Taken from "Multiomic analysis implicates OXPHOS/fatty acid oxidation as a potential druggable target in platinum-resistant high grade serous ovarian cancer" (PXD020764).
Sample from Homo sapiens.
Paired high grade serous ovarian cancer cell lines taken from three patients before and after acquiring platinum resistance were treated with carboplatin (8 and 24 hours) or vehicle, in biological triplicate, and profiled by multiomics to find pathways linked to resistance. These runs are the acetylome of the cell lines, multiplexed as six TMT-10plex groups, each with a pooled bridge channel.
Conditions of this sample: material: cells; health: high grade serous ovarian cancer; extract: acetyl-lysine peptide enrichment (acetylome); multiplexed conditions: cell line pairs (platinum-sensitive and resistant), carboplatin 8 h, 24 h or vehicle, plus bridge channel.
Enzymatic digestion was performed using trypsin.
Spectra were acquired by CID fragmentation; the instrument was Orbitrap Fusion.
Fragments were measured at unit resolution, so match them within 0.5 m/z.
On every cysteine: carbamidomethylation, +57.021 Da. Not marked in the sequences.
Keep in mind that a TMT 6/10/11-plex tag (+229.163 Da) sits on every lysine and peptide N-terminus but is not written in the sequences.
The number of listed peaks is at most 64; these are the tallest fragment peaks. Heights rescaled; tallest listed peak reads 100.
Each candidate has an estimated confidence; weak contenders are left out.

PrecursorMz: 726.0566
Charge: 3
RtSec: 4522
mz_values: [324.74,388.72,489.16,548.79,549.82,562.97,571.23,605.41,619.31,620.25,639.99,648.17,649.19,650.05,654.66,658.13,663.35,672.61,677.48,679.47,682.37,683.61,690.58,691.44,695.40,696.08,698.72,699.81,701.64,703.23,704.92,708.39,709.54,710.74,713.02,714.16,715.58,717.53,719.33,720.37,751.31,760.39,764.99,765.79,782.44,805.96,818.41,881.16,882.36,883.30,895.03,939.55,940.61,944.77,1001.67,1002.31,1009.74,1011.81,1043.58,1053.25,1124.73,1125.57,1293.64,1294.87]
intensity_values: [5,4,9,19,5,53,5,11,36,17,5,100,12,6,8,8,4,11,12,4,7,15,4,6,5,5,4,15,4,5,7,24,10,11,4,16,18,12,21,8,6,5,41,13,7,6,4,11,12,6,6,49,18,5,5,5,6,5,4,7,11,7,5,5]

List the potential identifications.
RYLNSGGFIGYAPYVNR (confidence 99%)

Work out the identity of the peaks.
324.74 y5²⁺; 719.33 y6; 882.36 y7; 939.55 y8; 388.72 b4²⁺; 489.16 b7²⁺; 1124.73 b8; 562.97 b8²⁺; 619.31 b9²⁺; 764.99 b12²⁺; 895.03 b14²⁺; 1001.67 b16²⁺; 648.17 y5 or b10²⁺; 720.37 y6 isotope; 883.30 y7 isotope; 940.61 y8 isotope; 1125.57 b8 isotope

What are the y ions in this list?
y5, y6, y7 and y8.